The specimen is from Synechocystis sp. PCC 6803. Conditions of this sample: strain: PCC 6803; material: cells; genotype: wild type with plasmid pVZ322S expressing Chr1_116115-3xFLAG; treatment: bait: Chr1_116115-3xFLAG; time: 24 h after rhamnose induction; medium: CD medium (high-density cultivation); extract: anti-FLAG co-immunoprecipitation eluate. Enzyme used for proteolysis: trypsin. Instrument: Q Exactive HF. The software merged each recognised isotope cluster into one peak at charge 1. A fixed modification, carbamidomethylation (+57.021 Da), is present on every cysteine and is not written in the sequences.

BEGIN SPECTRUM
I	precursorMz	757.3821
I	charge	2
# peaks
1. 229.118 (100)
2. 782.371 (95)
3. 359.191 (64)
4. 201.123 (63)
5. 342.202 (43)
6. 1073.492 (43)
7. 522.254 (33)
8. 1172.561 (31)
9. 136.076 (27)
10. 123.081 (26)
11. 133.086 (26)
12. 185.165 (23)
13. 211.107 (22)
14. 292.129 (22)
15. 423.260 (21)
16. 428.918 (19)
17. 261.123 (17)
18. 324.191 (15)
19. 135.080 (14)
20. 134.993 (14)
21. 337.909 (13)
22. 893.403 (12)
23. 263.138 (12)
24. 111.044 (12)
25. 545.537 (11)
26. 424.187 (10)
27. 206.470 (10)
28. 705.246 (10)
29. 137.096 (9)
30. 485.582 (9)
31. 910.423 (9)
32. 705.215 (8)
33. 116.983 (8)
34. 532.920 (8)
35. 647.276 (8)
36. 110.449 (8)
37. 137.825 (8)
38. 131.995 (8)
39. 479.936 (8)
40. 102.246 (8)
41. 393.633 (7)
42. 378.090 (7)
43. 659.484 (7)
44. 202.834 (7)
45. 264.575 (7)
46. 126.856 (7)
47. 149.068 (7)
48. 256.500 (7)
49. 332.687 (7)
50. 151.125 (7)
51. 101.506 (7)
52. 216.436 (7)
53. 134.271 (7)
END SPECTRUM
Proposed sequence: EVIVYQPYYPDK [secure]
Mods: none
Formula: C73H104N14O21
Calculated monoisotopic mass: 1512.7500 Da
Mass error: -0.3 ppm
Matched intensity: 64%
Bonds covered: 7 of 11
Source protein: Slr0038 protein (slr0038, Q55457)
Peak labels: 136.08 is Y immonium, 201.12 is a2, 211.11 is b2-18, 229.12 is b2, 261.12 is internal PY, 263.14 is internal VY, 292.13 is internal YQ, 324.19 is b3-18, 342.20 is b3, 359.19 is y3, 423.26 is b4-18, 424.19 is internal PYY, 522.25 is y4, 782.37 is y6, 893.40 is y7-17, 910.42 is y7, 1073.49 is y8, 1172.56 is y9